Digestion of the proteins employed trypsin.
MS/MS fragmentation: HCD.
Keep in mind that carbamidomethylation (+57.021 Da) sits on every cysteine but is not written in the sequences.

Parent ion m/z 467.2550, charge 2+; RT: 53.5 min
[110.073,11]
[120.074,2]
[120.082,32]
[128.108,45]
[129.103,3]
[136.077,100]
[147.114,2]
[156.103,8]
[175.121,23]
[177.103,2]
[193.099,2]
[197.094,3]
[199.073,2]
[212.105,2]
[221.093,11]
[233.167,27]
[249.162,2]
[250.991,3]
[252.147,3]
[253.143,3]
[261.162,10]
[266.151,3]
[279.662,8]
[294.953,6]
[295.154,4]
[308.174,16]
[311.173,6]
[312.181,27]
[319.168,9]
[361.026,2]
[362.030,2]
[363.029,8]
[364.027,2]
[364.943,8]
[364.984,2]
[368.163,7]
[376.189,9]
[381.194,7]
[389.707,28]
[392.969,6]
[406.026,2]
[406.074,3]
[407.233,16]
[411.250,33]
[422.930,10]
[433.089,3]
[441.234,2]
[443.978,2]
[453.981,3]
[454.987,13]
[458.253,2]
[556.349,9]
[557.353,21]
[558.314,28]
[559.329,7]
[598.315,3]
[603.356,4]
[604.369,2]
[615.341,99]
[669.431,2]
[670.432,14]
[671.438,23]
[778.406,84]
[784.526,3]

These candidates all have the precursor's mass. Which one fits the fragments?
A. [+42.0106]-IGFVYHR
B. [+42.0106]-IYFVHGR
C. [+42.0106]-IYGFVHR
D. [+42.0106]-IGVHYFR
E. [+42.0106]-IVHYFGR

Chosen: C ([+42.0106]-IYGFVHR). Looking at matched b and y ions, we get 5 for A, 7 for B, 12 for C, 4 for D and 4 for E.

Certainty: firm
Fragment annotation: 110.073 = imm H, 120.082 = imm F, 128.108 = a(1), 136.077 = imm Y, 156.103 = b(1), 175.121 = y(1), 193.099 = YG-28 internal, 221.093 = YG internal, 279.662 = y(4)^2, 295.154 = y(2)-17, 308.174 = y(5)^2, 312.181 = y(2), 319.168 = b(2), 368.163 = YGF internal, 376.189 = b(3), 381.194 = y(6)-17^2, 389.707 = y(6)^2, 411.250 = y(3), 458.253 = precursor-18^2, 558.314 = y(4), 598.315 = y(5)-17, 615.341 = y(5), 778.406 = y(6)